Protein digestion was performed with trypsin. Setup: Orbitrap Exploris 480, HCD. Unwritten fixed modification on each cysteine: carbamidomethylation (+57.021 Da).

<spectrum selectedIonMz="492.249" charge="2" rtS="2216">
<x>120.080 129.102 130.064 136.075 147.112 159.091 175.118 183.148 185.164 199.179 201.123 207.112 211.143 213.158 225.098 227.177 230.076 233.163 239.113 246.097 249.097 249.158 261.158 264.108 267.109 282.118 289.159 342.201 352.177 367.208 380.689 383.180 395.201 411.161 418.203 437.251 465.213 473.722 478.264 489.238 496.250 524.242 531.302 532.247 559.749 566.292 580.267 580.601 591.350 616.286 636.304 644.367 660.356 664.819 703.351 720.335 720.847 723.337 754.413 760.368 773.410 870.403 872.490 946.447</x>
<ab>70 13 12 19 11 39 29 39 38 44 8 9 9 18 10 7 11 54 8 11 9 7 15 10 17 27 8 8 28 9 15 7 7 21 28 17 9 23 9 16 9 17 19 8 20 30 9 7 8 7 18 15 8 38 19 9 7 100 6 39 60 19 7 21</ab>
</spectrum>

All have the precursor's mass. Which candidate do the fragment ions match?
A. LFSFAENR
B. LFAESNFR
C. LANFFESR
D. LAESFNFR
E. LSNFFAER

Answer: A
Matches among the b and y ions: 9 for A, 4 for B, 2 for C, 2 for D and 3 for E.

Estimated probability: 0.99
Labelled peaks: imm(F) at 120.080 | y1 at 175.118 | a2 at 233.163 | b2 at 261.158 | y2 at 289.159 | y3 at 418.203 | y4 at 489.238 | b5 at 566.292 | y5 at 636.304 | y6 at 723.337 | y7 at 870.403